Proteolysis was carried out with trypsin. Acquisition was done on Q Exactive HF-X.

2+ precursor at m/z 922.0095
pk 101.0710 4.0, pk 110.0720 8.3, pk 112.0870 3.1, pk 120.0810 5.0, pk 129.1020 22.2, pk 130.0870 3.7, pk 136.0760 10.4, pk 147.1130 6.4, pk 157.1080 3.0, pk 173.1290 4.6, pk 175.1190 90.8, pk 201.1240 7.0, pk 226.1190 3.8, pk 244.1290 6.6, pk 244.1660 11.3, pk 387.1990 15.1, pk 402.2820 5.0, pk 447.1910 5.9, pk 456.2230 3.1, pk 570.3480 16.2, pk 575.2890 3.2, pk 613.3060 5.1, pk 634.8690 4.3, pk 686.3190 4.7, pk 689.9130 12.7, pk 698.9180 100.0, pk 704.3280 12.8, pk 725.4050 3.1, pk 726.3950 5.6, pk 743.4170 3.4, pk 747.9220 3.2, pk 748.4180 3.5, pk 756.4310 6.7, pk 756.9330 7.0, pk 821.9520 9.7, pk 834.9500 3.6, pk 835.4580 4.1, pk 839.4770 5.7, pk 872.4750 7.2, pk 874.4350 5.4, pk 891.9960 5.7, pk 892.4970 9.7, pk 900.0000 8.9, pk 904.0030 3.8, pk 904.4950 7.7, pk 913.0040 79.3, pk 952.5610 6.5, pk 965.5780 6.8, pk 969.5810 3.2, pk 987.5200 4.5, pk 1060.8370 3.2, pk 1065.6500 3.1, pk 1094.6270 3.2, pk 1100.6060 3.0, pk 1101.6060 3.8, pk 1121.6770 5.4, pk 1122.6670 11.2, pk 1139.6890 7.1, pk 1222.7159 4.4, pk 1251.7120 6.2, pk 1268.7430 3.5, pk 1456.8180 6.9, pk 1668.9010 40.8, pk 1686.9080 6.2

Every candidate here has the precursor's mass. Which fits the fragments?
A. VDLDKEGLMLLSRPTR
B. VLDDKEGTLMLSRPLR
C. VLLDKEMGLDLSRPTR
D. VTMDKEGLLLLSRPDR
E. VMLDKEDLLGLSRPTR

(D)
Totals of matched b and y ions: 4 for A, 4 for B, 4 for C, 22 for D and 4 for E.

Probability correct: 99%
Peak assignments: 698.9180: y12++, 175.1190: y1, 913.0040: prec-H2O++, 1668.9010: b15, 570.3480: y10++, 387.1990: y3, 704.3280: b6, 689.9130: y12-H2O++, 1122.6670: y10-NH3, 821.9520: y14++, 872.4750: y15++, 1139.6890: y10, 756.9330: y13++ M+1, 201.1240: b2, 1456.8180: b13, 756.4310: y13++, 244.1290: int(DK), 952.5610: y8-NH3, 1251.7120: y11-NH3, 447.1910: b4, 839.4770: y7-NH3, 726.3950: y6-NH3, 1121.6770: y10-H2O, 874.4350: b8, 613.3060: y5-NH3, 686.3190: b6-H2O, 173.1290: a2, 987.5200: b9, 634.8690: y11++, 835.4580: b15++ M+1, 1101.6060: b10 M+1, 834.9500: b15++, 748.4180: y13-NH3++ M+1, 1268.7430: y11, 743.4170: y6, 575.2890: b5, 747.9220: y13-NH3++, 969.5810: y8, 112.0870: immonium R-NH3, 456.2230: int(SRPD), 725.4050: y6-H2O, 1065.6500: y9-NH3, 1100.6060: b10, 157.1080: y1-H2O